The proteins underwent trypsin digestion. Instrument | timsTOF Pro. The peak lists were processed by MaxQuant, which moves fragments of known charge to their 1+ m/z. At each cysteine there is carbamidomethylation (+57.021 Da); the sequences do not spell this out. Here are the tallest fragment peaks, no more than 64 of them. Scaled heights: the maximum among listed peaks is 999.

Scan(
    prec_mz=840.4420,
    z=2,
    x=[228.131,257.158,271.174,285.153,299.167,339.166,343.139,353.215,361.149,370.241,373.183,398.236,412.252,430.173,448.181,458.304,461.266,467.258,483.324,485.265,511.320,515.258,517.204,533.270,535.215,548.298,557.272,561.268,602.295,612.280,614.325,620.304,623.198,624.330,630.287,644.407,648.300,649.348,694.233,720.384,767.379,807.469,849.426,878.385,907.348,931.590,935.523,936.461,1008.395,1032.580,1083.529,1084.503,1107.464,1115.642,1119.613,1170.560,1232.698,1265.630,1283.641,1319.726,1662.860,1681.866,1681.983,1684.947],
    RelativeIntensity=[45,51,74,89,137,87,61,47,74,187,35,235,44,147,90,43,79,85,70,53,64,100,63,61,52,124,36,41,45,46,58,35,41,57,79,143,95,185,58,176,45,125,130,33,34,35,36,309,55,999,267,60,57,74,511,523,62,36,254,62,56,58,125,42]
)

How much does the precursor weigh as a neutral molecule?
M = (m/z − 1.00728) × 2 = 1678.869 Da.

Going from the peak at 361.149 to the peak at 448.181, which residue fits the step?
Gap: 87.032 | Match: serine (S) | Residue mass: 87.032

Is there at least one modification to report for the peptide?
No modification to report.

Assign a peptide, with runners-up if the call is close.
LSCSLSPQYSVAIVR - confident, 99%

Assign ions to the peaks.
* 257.16 = y2-NH3
* 343.14 = b3-H2O
* 361.15 = b3
* 370.24 = y3-NH3
* 430.17 = b4-H2O
* 448.18 = b4
* 458.30 = y4
* 533.27 = a5
* 561.27 = b5
* 620.30 = a6
* 630.29 = b6-H2O
* 644.41 = y6
* 648.30 = b6
* 807.47 = y7
* 935.52 = y8
* 1032.58 = y9
* 1119.61 = y10
* 1232.70 = y11
* 1319.73 = y12

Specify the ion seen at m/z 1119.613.
That's y10 at m/z 1119.613, in other words the last 10 residues (SPQYSVAIVR), charge 1+.